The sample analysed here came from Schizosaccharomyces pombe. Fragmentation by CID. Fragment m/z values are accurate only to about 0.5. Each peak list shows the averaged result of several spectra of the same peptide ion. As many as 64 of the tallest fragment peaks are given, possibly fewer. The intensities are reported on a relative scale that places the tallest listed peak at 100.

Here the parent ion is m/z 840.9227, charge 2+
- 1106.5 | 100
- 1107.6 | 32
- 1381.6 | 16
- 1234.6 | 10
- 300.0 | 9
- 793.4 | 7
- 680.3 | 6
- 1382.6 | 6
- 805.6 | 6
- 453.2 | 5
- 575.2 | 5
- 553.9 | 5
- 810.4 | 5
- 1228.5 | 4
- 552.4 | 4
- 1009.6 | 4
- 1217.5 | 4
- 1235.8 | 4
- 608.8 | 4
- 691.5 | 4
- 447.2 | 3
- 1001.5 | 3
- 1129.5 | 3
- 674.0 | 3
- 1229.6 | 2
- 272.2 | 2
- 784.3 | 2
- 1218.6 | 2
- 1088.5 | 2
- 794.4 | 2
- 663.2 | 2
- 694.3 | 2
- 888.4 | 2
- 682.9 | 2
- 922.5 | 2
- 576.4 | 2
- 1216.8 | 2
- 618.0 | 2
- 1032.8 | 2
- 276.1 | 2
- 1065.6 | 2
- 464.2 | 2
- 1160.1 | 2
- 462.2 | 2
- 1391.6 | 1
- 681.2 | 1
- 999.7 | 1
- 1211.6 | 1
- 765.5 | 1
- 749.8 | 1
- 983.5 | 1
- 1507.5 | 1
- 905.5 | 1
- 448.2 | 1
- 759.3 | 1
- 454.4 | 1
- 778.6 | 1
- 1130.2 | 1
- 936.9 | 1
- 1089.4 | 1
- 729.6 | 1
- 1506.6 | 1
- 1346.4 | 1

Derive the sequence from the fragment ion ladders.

Precursor neutral mass is 1679.831 Da (m/z 840.9227, charge state 2+).

y ladder, read from the C-terminal end, beginning with water plus a proton (19.018):
y(n) 453.2: +434.2 = residues not identified by this step
y(n) 552.4: +99.2 = V
y(n) 680.3: +127.9 = K/Q
y(n) 793.4: +113.1 = L/I
y(n) 1009.6: +216.2 = a gap that may be C + L/I, or D + T, or E + S (this step gives no order)
y(n) 1106.5: +96.9 = P
y(n) 1234.6: +128.1 = K/Q
y(n) 1381.6: +147.0 = F
Difference between MH+ and the last y ion: 299.2 = a gap that may be L/I + W (this step gives no order)

b ladder, starting at 1.007 for a proton, read from the N-terminus:
b2 300.0: +299.0 = a gap that may be L/I + W (this step gives no order)
b3 447.2: +147.2 = F
b4 575.2: +128.0 = K/Q
b6 759.3: +184.1 = a gap that may be A + L/I, or P + S (this step gives no order)
b7 888.4: +129.1 = E
b8 1001.5: +113.1 = L/I
b9 1129.5: +128.0 = K/Q
b10 1228.5: +99.0 = V
What is left from the last b ion to MH+ less water: 434.3 = residues not identified by this step

The complement of y 1009.6 lies 87.1 from b 759.3: S

Partial sequence: (299.0 Da)F(K/Q)PSEL(K/Q)V(434.2 Da). Any L could be I.

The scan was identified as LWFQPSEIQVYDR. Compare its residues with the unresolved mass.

Gap 299.0 -> LW (299.163)
Gap 434.2 -> YDR (434.191)
Calculated mass 1679.831 Da; observed 1679.831 Da.

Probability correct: 0.99
Matched peaks: b2+ at 300.0, b3+ at 447.2, b3+ 13C at 448.2, y3+ at 453.2, y3+ 13C at 454.4, y4+ at 552.4, y9++ at 553.9, b4+ at 575.2, y10-H2O++ at 608.8, y5+ at 680.3, y5+ 13C at 681.2, y11++ at 691.5, b6+ at 759.3, y12++ at 784.3, y6+ at 793.4, y6+ 13C at 794.4, b7+ at 888.4, b8+ at 1001.5, y8+ at 1009.6, y9+ at 1106.5, y9+ 13C at 1107.6, b9+ at 1129.5, y10-NH3+ at 1217.5, y10-NH3+ 13C at 1218.6, b10+ at 1228.5, b10+ 13C at 1229.6, y10+ at 1234.6, y11+ at 1381.6, y11+ 13C at 1382.6